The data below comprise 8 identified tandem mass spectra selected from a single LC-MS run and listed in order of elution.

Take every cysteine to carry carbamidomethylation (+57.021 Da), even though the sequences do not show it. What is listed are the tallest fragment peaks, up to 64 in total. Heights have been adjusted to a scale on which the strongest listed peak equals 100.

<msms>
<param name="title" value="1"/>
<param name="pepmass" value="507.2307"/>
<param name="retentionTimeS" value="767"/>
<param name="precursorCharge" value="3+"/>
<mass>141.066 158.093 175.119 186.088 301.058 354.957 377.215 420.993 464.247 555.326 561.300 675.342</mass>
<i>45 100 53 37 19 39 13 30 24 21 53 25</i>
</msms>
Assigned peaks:
y1	175.119
y3	377.215
y4	464.247
y5	561.300
y6	675.342
b2	186.088
a2	158.093
Proposed peptides: {"NADSADRDNPSTTR": "90%"}
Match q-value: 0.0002 | Protein's organism: Equus caballus | Measured neutral mass: 1518.670 Da

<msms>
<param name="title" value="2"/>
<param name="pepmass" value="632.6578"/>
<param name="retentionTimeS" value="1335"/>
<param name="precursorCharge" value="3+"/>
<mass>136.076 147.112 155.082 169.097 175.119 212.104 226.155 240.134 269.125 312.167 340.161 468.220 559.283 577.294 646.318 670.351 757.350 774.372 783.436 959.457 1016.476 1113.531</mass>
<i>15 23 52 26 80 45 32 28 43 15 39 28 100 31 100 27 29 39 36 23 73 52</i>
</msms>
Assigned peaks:
y1	175.119
y5	559.283
y6	646.318
y7	774.372
y10	959.457
y11	1016.476
y12	1113.531
b7	670.351
b8	783.436
y7-NH3	757.350
internal PG	155.082
internal PA	169.097
internal NP	212.104
internal PAA	240.134
internal PGGG	269.125
internal PGGGA	340.161
internal PGGGAQ	468.220
Proposed peptides: {"KNPAASTLPGGGAQSPSAER": "90%"}
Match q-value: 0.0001 | Protein's organism: Equus caballus | Measured neutral mass: 1894.952 Da

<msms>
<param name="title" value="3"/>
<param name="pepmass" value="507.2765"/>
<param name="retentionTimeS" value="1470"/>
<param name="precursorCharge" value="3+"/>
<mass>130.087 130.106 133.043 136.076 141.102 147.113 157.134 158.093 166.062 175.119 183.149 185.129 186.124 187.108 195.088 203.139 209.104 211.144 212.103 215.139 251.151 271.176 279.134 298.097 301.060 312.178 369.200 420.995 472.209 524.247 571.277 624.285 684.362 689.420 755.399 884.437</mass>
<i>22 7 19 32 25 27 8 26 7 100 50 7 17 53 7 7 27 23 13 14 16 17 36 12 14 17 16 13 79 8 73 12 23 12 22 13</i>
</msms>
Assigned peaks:
y1	175.119
y2	312.178
y3	472.209
y4	571.277
y5	684.362
y6	755.399
y7	884.437
y1-NH3	158.093
internal AL-CO	157.134
internal AL	185.129
internal SV	187.108
internal HA	209.104
internal LH	251.151
internal CH	298.097
immonium C(cam)	133.043
Proposed peptides: {"KLHASVEALVCHR": "99%"}
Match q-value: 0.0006 | Measured neutral mass: 1518.808 Da

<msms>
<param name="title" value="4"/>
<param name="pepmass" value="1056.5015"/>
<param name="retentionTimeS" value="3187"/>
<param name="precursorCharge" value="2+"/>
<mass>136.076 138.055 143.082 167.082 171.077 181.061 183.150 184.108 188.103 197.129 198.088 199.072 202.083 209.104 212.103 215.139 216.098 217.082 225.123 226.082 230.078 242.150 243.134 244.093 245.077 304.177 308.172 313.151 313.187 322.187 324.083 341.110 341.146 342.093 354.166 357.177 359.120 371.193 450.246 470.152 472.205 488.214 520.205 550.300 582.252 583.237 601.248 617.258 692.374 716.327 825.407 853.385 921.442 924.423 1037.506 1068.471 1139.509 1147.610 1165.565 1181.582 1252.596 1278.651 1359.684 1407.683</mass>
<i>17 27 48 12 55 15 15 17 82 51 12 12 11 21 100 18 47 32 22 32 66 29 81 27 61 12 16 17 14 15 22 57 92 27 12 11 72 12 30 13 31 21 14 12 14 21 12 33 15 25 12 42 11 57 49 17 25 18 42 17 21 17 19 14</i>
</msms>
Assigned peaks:
y10	1181.582
b2	216.098
b3	313.151
b9	1068.471
b10	1139.509
b11	1252.596
y2-H2O	243.134
y4-H2O	472.205
y5-H2O	601.248
b2-H2O	198.088
b2-NH3	199.072
a2	188.103
Proposed peptides: {"NTPNEFEVHAIQLENDEI": "90%"}
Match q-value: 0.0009 | Protein's organism: Equus caballus | Measured neutral mass: 2110.988 Da

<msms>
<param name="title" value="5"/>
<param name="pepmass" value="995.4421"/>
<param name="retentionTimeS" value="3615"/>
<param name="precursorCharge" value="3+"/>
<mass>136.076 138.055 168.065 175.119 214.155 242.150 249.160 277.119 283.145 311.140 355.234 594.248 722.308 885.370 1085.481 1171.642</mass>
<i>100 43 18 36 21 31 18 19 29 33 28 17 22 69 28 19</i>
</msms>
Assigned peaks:
y1	175.119
y4	594.248
y5	722.308
y6	885.370
y8	1085.481
b2	242.150
b3	355.234
a2	214.155
internal FE	277.119
immonium Y	136.076
Proposed peptides: {"QLIIEDPYYGNDSDFETVYQQCMR": "90%"}
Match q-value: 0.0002 | Protein's organism: Equus caballus | Measured neutral mass: 2983.304 Da

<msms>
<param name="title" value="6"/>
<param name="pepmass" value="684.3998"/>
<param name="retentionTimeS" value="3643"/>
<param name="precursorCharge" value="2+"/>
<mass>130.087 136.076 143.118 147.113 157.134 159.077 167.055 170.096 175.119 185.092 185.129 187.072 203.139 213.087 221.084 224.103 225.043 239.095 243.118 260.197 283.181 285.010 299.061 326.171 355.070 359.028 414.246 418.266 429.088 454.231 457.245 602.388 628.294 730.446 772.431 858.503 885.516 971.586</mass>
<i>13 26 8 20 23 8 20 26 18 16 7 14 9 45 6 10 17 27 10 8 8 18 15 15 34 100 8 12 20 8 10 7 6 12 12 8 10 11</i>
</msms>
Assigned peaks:
y1	147.113
y2	260.197
y4	418.266
y6	602.388
y7	730.446
y8	858.503
y9	971.586
b2	185.129
y1-NH3	130.087
a2	157.134
Proposed peptides: {"ALPDLQQALSALK": "99%"}
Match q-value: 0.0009 | Protein's organism: Equus caballus | Measured neutral mass: 1366.785 Da

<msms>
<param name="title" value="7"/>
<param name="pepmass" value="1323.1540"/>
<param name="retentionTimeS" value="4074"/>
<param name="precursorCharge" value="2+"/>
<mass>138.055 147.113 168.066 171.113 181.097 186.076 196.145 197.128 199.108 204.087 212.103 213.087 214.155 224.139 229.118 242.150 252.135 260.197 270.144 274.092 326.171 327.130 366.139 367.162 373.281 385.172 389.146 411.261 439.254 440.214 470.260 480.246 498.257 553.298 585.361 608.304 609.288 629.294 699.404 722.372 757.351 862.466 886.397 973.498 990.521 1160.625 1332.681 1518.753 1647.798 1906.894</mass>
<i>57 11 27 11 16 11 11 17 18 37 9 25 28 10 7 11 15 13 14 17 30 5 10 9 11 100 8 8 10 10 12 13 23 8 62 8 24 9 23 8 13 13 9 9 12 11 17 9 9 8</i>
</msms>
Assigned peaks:
y1	147.113
y2	260.197
y3	373.281
y5	585.361
y6	699.404
y7	862.466
y8	990.521
y10	1160.625
y12	1332.681
y13	1518.753
y14	1647.798
y16	1906.894
b2	242.150
y8-NH3	973.498
b2-H2O	224.139
b6-H2O	608.304
b6-NH3	609.288
b7-NH3	722.372
a2	214.155
internal PTA-H2O	252.135
internal PTA	270.144
internal PDI	326.171
internal NPD	327.130
internal PTAD	385.172
internal MQE	389.146
internal PDII	439.254
internal NPDI	440.214
internal PTADL	498.257
internal PTADLM	629.294
Proposed peptides: {"QLPTADLMQEWGDAVQYNPDIIK": "99%"}
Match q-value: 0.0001 | Protein's organism: Equus caballus | Measured neutral mass: 2644.293 Da

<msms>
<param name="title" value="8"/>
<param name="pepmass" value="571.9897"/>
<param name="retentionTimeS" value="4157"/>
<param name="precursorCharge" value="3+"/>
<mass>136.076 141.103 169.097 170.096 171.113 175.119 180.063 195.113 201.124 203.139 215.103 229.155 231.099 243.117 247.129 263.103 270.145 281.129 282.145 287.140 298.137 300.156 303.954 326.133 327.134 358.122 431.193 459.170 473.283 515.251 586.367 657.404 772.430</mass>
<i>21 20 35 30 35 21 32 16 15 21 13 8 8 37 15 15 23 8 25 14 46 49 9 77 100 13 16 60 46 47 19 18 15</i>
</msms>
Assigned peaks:
y1	175.119
y4	473.283
y5	586.367
y6	657.404
y7	772.430
b2	215.103
Proposed peptides: {"VDVSLLPAFDAIGQLR": "90%"}
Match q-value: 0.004 | Protein's organism: Equus caballus | Measured neutral mass: 1712.947 Da

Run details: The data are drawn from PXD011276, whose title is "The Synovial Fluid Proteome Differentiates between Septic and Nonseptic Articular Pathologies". The material is from Equus caballus. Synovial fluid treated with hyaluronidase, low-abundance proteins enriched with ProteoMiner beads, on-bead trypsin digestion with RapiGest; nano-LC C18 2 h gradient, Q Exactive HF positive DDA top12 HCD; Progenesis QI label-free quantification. Sample conditions: material: synovial fluid; health: healthy; collection: post mortem, abattoir; extract: ProteoMiner low-abundance protein enrichment, on-bead tryptic digest. The peptides result from digestion with trypsin.